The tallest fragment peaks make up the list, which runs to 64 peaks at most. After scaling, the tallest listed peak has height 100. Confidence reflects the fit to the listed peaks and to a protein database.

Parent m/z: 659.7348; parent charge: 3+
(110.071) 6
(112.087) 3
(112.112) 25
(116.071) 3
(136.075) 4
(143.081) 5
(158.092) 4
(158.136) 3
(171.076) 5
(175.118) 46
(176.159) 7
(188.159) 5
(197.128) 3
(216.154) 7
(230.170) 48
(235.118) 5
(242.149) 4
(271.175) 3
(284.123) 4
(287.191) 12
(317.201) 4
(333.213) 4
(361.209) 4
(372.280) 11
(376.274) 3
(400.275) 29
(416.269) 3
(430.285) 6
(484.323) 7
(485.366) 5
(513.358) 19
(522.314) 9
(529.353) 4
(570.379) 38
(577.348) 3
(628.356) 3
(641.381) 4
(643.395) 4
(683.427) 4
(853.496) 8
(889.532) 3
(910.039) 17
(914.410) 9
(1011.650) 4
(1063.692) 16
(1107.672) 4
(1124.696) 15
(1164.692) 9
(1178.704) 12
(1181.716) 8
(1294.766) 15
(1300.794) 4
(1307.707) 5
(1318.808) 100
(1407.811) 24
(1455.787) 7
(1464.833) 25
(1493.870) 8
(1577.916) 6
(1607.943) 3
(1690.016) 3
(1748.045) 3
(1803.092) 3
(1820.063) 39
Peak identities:
ion	m/z
y1	175.118
y4	484.323
y7	1011.650
y8	1124.696
y9	1181.716
y10	1294.766
y11	1407.811
y12	1464.833
y13	1577.916
b1	287.191
b2	400.275
b3	513.358
b4	570.379
b5	683.427
b7	853.496
b11	1493.870
y1-NH3	158.092
y2-NH3	271.175
y8-NH3	1107.672
y9-NH3	1164.692
a2	372.280
a3	485.366
GP[Oxidation]-CO internal	143.081
GP[Oxidation] internal	171.076
PV internal	197.128
GP[Oxidation]P[Oxidation] internal	284.123
P[Oxidation]P[Oxidation]GK[TMT6plex] internal	641.381
immonium R-NH3	112.087
tag ion	230.170
Match: [TMT6plex]-GLIGP[Oxidation]P[Oxidation]GP[Oxidation]P[Oxidation]GK[TMT6plex]PVIR
Reliability: 0.75
Could also be: something unlisted - 0.25
Observed mass: 1976.183 Da

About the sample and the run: The sample was prepared from Nematostella vectensis. Experimental condition: material: decellularized mesoglea (extracellular matrix). Enzyme: trypsin. The peptides were measured on Q Exactive.